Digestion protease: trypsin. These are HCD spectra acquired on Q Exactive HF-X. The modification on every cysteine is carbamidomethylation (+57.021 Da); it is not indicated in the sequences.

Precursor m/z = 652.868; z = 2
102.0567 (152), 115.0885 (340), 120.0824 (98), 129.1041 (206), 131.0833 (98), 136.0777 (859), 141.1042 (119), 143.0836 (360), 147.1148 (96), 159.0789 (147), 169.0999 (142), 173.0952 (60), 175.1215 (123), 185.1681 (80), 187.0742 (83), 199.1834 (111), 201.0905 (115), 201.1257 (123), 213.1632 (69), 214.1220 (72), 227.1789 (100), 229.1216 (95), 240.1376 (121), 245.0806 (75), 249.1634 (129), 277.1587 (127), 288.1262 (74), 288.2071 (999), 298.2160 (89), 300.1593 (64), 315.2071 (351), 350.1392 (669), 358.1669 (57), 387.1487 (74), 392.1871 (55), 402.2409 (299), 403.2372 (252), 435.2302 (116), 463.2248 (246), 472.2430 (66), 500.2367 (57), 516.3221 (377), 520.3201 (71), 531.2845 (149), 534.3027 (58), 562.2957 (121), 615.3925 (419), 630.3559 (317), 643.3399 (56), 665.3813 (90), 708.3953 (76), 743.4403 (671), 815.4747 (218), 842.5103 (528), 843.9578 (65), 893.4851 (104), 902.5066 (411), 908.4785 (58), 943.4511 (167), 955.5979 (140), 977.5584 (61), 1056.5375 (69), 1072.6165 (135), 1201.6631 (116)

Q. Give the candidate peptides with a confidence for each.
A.
#1 ADYLVIVESPAK, 99%

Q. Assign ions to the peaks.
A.
147.1148 → y1+
315.2071 → y3+
402.2409 → y4+
531.2845 → y5+
630.3559 → y6+
743.4403 → y7+
842.5103 → y8+
955.5979 → y9+
187.0742 → b2+
350.1392 → b3+
463.2248 → b4+
562.2957 → b5+
129.1041 → y1-H2O+
201.1257 → y2-NH3+
159.0789 → a2+
435.2302 → a4+
534.3027 → a5+
392.1871 → internal DYL
102.0567 → imm. E
136.0777 → imm. Y
Probably mixed in: AAEDLEKEGISAEVIDLR (3+), giving b2+ 143.0836, y1+ 175.1215, y2+ 288.2071, y3+ 403.2372, y4+ 516.3221, y5+ 615.3925, y7+ 815.4747, y8+ 902.5066, b9+ 943.4511, b10+ 1056.5375, y10+ 1072.6165, y11+ 1201.6631